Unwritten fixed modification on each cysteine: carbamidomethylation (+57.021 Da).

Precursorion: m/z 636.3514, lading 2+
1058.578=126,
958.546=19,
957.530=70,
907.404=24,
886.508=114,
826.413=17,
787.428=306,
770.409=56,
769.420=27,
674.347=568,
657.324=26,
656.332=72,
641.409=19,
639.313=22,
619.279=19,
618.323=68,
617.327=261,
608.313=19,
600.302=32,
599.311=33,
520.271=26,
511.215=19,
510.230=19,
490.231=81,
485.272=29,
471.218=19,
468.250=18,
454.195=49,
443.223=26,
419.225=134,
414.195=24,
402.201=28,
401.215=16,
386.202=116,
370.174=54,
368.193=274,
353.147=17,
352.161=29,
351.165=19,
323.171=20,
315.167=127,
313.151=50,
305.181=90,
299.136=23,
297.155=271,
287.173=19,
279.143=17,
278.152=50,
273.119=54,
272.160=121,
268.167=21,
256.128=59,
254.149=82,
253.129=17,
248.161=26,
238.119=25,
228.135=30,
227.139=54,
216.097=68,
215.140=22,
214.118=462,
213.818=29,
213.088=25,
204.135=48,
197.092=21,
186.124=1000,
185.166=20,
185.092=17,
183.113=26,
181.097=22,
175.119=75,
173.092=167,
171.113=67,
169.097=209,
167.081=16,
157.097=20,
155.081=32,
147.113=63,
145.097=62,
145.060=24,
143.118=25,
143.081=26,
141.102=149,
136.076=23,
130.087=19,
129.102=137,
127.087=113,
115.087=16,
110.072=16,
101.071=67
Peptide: NVTAVLGPTNTGK
ID confidence: confident, 99%
Calculated mass: 1270.6881 Da
Error: +0.1 ppm
Share of listed intensity explained: 79%
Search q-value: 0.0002
Observed mass: 1270.688 Da
Fragment ions:
| m/z | ion |
|---|---|
| 147.113 | y1 |
| 204.135 | y2 |
| 305.181 | y3 |
| 419.225 | y4 |
| 520.271 | y5 |
| 617.327 | y6 |
| 674.347 | y7 |
| 787.428 | y8 |
| 886.508 | y9 |
| 957.530 | y10 |
| 1058.578 | y11 |
| 214.118 | b2 |
| 315.167 | b3 |
| 386.202 | b4 |
| 485.272 | b5 |
| 129.102 | y1-H2O |
| 130.087 | y1-NH3 |
| 401.215 | y4-H2O |
| 402.201 | y4-NH3 |
| 599.311 | y6-H2O |
| 600.302 | y6-NH3 |
| 656.332 | y7-H2O |
| 657.324 | y7-NH3 |
| 769.420 | y8-H2O |
| 770.409 | y8-NH3 |
| 197.092 | b2-NH3 |
| 297.155 | b3-H2O |
| 368.193 | b4-H2O |
| 468.250 | b5-NH3 |
| 186.124 | a2 |
| 287.173 | a3 |
| 127.087 | GP-CO internal |
| 143.118 | AV-CO internal |
| 145.097 | TA-CO internal |
| 155.081 | GP internal |
| 171.113 | AV internal |
| 173.092 | TA internal |
| 216.097 | TN internal |
| 238.119 | GPT-H2O internal |
| 254.149 | VTA-H2O internal |
| 256.128 | GPT internal |
| 268.167 | LGP internal |
| 272.160 | VTA internal |
| 273.119 | NTG internal |
| 313.151 | PTN internal |
| 370.174 | GPTN internal |
| 414.195 | PTNT internal |
| 471.218 | PTNTG internal |

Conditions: The sample under study is from Hyphomicrobium sp. MC8b. Conditions of this sample: strain: MC8b; material: cells; medium: mineral minimal medium; time: exponential phase; genome: PRJEB40967. The digesting enzyme was trypsin. The data come from Q Exactive HF.